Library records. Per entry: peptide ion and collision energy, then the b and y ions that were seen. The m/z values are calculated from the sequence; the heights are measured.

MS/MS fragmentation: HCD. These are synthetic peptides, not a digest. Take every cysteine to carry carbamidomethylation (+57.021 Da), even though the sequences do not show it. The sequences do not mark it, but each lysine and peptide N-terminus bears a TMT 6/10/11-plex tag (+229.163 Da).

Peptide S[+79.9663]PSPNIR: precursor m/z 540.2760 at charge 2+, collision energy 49
Mz 175.119 | height 100.0 | assignment y1
Mz 288.203 | height 16.0 | assignment y2
Mz 397.169 | height 18.0 | assignment b1
Mz 402.246 | height 4.0 | assignment y3
Mz 499.299 | height 33.0 | assignment y4
Mz 586.331 | height 15.0 | assignment y5
Mz 683.383 | height 38.0 | assignment y6
Mz 792.349 | height 3.0 | assignment b5

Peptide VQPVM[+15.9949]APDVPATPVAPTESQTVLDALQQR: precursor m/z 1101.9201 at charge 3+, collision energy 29
Mz 175.119 | height 6.2 | assignment y1
Mz 303.178 | height 8.3 | assignment y2
Mz 329.239 | height 2.1 | assignment b1
Mz 431.236 | height 14.6 | assignment y3
Mz 457.297 | height 14.6 | assignment b2
Mz 544.320 | height 6.2 | assignment y4
Mz 615.357 | height 25.0 | assignment y5
Mz 653.418 | height 14.6 | assignment b4
Mz 730.384 | height 16.7 | assignment y6
Mz 793.413 | height 16.7 | assignment y14(2+)
Mz 800.454 | height 16.7 | assignment b5
Mz 828.931 | height 10.4 | assignment y15(2+)
Mz 843.468 | height 25.0 | assignment y7
Mz 871.491 | height 41.7 | assignment b6
Mz 926.992 | height 16.7 | assignment y17(2+)
Mz 942.537 | height 10.4 | assignment y8
Mz 977.516 | height 4.2 | assignment y18(2+)
Mz 1043.584 | height 18.8 | assignment y9
Mz 1061.561 | height 6.2 | assignment y20(2+)
Mz 1083.571 | height 33.3 | assignment b8
Mz 1171.643 | height 6.2 | assignment y10
Mz 1182.639 | height 100.0 | assignment b9
Mz 1258.675 | height 18.8 | assignment y11
Mz 1350.729 | height 12.5 | assignment b11
Mz 1451.777 | height 29.2 | assignment b12
Mz 1488.765 | height 4.2 | assignment y13
Mz 1585.818 | height 64.6 | assignment y14
Mz 1647.898 | height 6.2 | assignment b14
Mz 1656.855 | height 16.7 | assignment y15
Mz 1718.935 | height 12.5 | assignment b15
Mz 1755.924 | height 2.1 | assignment y16
Mz 1852.976 | height 22.9 | assignment y17

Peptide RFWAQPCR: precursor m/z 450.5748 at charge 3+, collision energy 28
Mz 175.119 | height 40.9 | assignment y1
Mz 193.639 | height 18.2 | assignment b1(2+)
Mz 216.605 | height 15.9 | assignment y3(2+)
Mz 267.173 | height 4.5 | assignment b2(2+)
Mz 335.150 | height 6.8 | assignment y2
Mz 360.213 | height 4.5 | assignment b3(2+)
Mz 386.271 | height 2.3 | assignment b1
Mz 395.732 | height 25.0 | assignment b4(2+)
Mz 432.202 | height 93.2 | assignment y3
Mz 459.761 | height 100.0 | assignment b5(2+)
Mz 508.287 | height 11.4 | assignment b6(2+)
Mz 533.340 | height 4.5 | assignment b2
Mz 560.261 | height 25.0 | assignment y4
Mz 588.303 | height 20.5 | assignment b7(2+)
Mz 631.298 | height 27.3 | assignment y5
Mz 790.456 | height 6.8 | assignment b4
Mz 817.377 | height 9.1 | assignment y6
Mz 918.515 | height 9.1 | assignment b5

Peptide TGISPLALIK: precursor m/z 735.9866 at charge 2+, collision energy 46
Mz 331.218 | height 38.0 | assignment b1
Mz 376.276 | height 74.0 | assignment y1
Mz 388.239 | height 100.0 | assignment b2
Mz 489.360 | height 35.0 | assignment y2
Mz 501.323 | height 58.0 | assignment b3
Mz 588.355 | height 56.0 | assignment b4
Mz 602.444 | height 19.0 | assignment y3
Mz 673.481 | height 16.0 | assignment y4
Mz 685.408 | height 4.0 | assignment b5
Mz 786.565 | height 3.0 | assignment y5
Mz 798.492 | height 26.0 | assignment b6
Mz 869.529 | height 22.0 | assignment b7
Mz 883.618 | height 10.0 | assignment y6
Mz 970.650 | height 4.0 | assignment y7
Mz 982.613 | height 6.0 | assignment b8

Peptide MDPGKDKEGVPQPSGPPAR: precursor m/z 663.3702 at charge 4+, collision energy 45
Mz 172.108 | height 1.0 | assignment y3(2+)
Mz 175.119 | height 28.0 | assignment y1
Mz 220.634 | height 1.0 | assignment y4(2+)
Mz 246.156 | height 2.0 | assignment y2
Mz 341.188 | height 2.0 | assignment y7(2+)
Mz 343.209 | height 6.0 | assignment y3
Mz 361.211 | height 16.0 | assignment b1
Mz 440.262 | height 15.0 | assignment y4
Mz 476.238 | height 100.0 | assignment b2
Mz 494.289 | height 2.0 | assignment b5(2+)
Mz 497.283 | height 16.0 | assignment y5
Mz 530.304 | height 9.0 | assignment b8(3+)
Mz 549.311 | height 16.0 | assignment b9(3+)
Mz 551.802 | height 12.0 | assignment b6(2+)
Mz 582.334 | height 9.0 | assignment b10(3+)
Mz 584.315 | height 20.0 | assignment y6
Mz 614.685 | height 2.0 | assignment b11(3+)
Mz 630.312 | height 2.0 | assignment b4
Mz 657.371 | height 5.0 | assignment b12(3+)
Mz 681.368 | height 63.0 | assignment y7
Mz 725.748 | height 1.0 | assignment y17(3+)
Mz 730.431 | height 4.0 | assignment b7(2+)
Mz 774.938 | height 3.0 | assignment y13(2+)
Mz 794.952 | height 5.0 | assignment b8(2+)
Mz 809.426 | height 5.0 | assignment y8
Mz 823.463 | height 5.0 | assignment b9(2+)
Mz 872.997 | height 2.0 | assignment b10(2+)
Mz 906.479 | height 31.0 | assignment y9
Mz 985.553 | height 2.0 | assignment b12(2+)
Mz 987.570 | height 2.0 | assignment b5
Mz 1005.548 | height 2.0 | assignment y10
Mz 1062.569 | height 7.0 | assignment y11
Mz 1102.597 | height 3.0 | assignment b6
Mz 1191.612 | height 2.0 | assignment y12

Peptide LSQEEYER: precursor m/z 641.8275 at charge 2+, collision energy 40
Mz 175.119 | height 100.0 | assignment y1
Mz 343.254 | height 8.0 | assignment b1
Mz 430.286 | height 14.0 | assignment b2
Mz 467.225 | height 23.0 | assignment y3
Mz 558.345 | height 20.0 | assignment b3
Mz 596.267 | height 21.0 | assignment y4
Mz 687.387 | height 41.0 | assignment b4
Mz 816.430 | height 46.0 | assignment b5
Mz 853.369 | height 9.0 | assignment y6
Mz 979.493 | height 9.0 | assignment b6
Mz 1108.536 | height 16.0 | assignment b7

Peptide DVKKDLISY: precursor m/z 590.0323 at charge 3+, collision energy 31
Mz 182.081 | height 21.1 | assignment y1
Mz 269.113 | height 31.6 | assignment y2
Mz 345.197 | height 47.4 | assignment b1
Mz 444.266 | height 5.3 | assignment b2
Mz 637.408 | height 57.9 | assignment b5(2+)
Mz 662.916 | height 21.1 | assignment y7(2+)
Mz 693.950 | height 47.4 | assignment b6(2+)
Mz 712.450 | height 100.0 | assignment y8(2+)
Mz 750.492 | height 42.1 | assignment b7(2+)
Mz 794.008 | height 21.1 | assignment b8(2+)
Mz 967.566 | height 5.3 | assignment y6

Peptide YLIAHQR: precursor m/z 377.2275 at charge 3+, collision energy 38
Mz 175.119 | height 38.0 | assignment y1
Mz 220.622 | height 19.0 | assignment y3(2+)
Mz 256.140 | height 3.0 | assignment y4(2+)
Mz 303.178 | height 26.0 | assignment y2
Mz 393.234 | height 100.0 | assignment b1
Mz 440.236 | height 28.0 | assignment y3
Mz 506.318 | height 67.0 | assignment b2
Mz 511.274 | height 34.0 | assignment y4
Mz 619.402 | height 13.0 | assignment b3
Mz 624.358 | height 5.0 | assignment y5
Mz 690.439 | height 2.0 | assignment b4
Mz 737.442 | height 2.0 | assignment y6

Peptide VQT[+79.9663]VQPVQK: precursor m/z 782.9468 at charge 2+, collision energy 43
Mz 329.239 | height 86.0 | assignment b1
Mz 376.276 | height 73.0 | assignment y1
Mz 457.297 | height 46.0 | assignment b2
Mz 504.334 | height 48.0 | assignment y2
Mz 603.403 | height 13.0 | assignment y3
Mz 700.456 | height 100.0 | assignment y4
Mz 828.514 | height 10.0 | assignment y5
Mz 927.582 | height 9.0 | assignment y6

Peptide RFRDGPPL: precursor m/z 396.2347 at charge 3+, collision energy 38
Mz 193.639 | height 14.3 | assignment b1(2+)
Mz 229.155 | height 100.0 | assignment y2
Mz 345.224 | height 71.4 | assignment b3(2+)
Mz 386.271 | height 7.1 | assignment b1
Mz 402.738 | height 57.1 | assignment b4(2+)
Mz 431.248 | height 57.1 | assignment b5(2+)
Mz 479.775 | height 21.4 | assignment b6(2+)
Mz 533.340 | height 7.1 | assignment b2

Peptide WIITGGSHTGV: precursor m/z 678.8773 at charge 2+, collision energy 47
Mz 118.086 | height 3.0 | assignment y1
Mz 175.108 | height 8.0 | assignment y2
Mz 276.155 | height 1.0 | assignment y3
Mz 413.214 | height 3.0 | assignment y4
Mz 416.250 | height 100.0 | assignment b1
Mz 529.334 | height 85.0 | assignment b2
Mz 642.418 | height 36.0 | assignment b3
Mz 743.465 | height 12.0 | assignment b4
Mz 800.487 | height 11.0 | assignment b5
Mz 857.508 | height 21.0 | assignment b6
Mz 944.540 | height 9.0 | assignment b7

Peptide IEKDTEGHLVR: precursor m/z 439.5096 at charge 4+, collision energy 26
Mz 175.119 | height 29.5 | assignment y1
Mz 262.669 | height 27.9 | assignment y4(2+)
Mz 274.187 | height 26.2 | assignment y2
Mz 291.180 | height 44.3 | assignment y5(2+)
Mz 387.271 | height 59.0 | assignment y3
Mz 406.225 | height 26.2 | assignment y7(2+)
Mz 415.281 | height 8.2 | assignment b3(2+)
Mz 456.922 | height 41.0 | assignment b8(3+)
Mz 472.297 | height 9.8 | assignment b2
Mz 472.794 | height 72.1 | assignment b4(2+)
Mz 494.617 | height 6.6 | assignment b9(3+)
Mz 523.318 | height 29.5 | assignment b5(2+)
Mz 524.330 | height 11.5 | assignment y4
Mz 527.640 | height 9.8 | assignment b10(3+)
Mz 581.352 | height 26.2 | assignment y5
Mz 587.840 | height 75.4 | assignment b6(2+)
Mz 616.350 | height 100.0 | assignment b7(2+)
Mz 684.880 | height 11.5 | assignment b8(2+)